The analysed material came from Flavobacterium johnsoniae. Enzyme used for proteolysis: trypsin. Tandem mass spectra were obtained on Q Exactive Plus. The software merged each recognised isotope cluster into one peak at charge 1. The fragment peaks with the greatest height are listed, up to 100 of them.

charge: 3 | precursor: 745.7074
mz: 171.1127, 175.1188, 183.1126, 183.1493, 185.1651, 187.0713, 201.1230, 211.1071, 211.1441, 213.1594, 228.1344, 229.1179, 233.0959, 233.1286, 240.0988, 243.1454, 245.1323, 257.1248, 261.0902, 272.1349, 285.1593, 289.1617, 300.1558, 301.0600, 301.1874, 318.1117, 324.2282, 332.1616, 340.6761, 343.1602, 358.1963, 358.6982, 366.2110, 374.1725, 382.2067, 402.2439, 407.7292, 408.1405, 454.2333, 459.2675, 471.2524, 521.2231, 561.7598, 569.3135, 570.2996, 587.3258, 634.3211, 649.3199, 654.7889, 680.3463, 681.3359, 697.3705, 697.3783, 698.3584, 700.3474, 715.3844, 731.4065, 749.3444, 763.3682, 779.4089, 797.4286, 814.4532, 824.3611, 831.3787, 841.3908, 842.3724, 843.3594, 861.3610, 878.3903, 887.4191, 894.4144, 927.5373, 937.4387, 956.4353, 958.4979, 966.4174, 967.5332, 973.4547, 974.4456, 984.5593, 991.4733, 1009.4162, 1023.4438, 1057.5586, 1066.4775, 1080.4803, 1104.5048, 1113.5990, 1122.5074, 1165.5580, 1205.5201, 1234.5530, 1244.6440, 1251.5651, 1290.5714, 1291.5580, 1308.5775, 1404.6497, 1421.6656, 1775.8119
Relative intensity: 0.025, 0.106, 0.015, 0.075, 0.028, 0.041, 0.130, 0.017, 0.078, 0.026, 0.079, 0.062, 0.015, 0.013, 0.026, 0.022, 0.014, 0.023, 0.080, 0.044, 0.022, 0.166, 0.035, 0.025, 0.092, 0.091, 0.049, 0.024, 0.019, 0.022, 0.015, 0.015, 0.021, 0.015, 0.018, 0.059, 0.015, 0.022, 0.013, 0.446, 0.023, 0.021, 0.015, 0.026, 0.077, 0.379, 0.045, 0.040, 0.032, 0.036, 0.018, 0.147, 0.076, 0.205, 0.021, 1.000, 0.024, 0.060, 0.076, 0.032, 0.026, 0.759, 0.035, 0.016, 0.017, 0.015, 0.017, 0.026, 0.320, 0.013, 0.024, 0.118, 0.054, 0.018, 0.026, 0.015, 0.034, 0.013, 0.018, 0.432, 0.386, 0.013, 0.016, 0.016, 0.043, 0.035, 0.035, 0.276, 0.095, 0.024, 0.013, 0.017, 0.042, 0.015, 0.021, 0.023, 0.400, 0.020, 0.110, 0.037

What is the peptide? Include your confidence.
DLNKYDELMEGLVQQGINR
Confidence: 99%
Runners-up: none in contention

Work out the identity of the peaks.
175.1188 y1; 289.1617 y2; 402.2439 y3; 459.2675 y4; 587.3258 y5; 715.3844 y6; 358.1963 y6++; 814.4532 y7; 407.7292 y7++; 927.5373 y8; 984.5593 y9; 1113.5990 y10; 1244.6440 y11; 229.1179 b2; 343.1602 b3; 471.2524 b4; 634.3211 b5; 749.3444 b6; 878.3903 b7; 991.4733 b8; 1122.5074 b9; 561.7598 b9++; 1251.5651 b10; 1308.5775 b11; 654.7889 b11++; 1421.6656 b12; 272.1349 y2-NH3; 570.2996 y5-NH3; 698.3584 y6-NH3; 797.4286 y7-NH3; 967.5332 y9-NH3; 211.1071 b2-H2O; 454.2333 b4-NH3; 861.3610 b7-NH3; 973.4547 b8-H2O; 974.4456 b8-NH3; 1104.5048 b9-H2O; 1290.5714 b11-H2O; 1291.5580 b11-NH3; 201.1230 a2; 171.1127 GL internal; 185.1651 LV-CO internal; 187.0713 EG internal; 213.1594 LV internal; 228.1344 LN internal; 233.0959 ME-CO internal; 243.1454 NK internal; 245.1323 LM internal; 257.1248 QQ internal; 261.0902 ME internal; 300.1558 EGL internal; 318.1117 MEG internal; 374.1725 ELM internal; 408.1405 YDE internal; 521.2231 YDEL internal